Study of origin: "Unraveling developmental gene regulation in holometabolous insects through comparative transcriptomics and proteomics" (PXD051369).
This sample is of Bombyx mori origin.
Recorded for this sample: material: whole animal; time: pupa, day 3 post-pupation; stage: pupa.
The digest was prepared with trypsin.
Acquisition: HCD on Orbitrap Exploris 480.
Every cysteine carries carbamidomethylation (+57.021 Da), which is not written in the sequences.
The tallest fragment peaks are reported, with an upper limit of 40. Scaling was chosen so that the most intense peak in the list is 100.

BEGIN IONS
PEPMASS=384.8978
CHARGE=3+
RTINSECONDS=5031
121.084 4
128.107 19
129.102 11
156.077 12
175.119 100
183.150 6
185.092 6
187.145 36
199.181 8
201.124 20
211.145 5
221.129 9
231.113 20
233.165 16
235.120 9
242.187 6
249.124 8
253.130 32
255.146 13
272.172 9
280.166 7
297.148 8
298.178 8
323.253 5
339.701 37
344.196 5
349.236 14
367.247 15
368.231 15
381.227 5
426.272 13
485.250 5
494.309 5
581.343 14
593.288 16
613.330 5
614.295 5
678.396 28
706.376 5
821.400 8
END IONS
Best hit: IFTLPSLKPH 99%
Calculated mass: 1151.6703 Da
Precursor error: +1.1 ppm
Explained intensity: 32%
Bond coverage: 7 of 9
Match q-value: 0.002
Precursor neutral mass: 1151.672 Da
Cleavage: one end was not made by the enzyme
Residues the ladder does not order: I1-F2, T3-L4
Assigned peaks:
* 156.077 = y1
* 253.130 = y2
* 381.227 = y3
* 494.309 = y4
* 581.343 = y5
* 678.396 = y6
* 339.701 = y6^2+
* 298.178 = y8^3+
* 235.120 = y2-H2O
* 344.196 = b3-H2O
* 233.165 = a2
* 426.272 = internal PSLK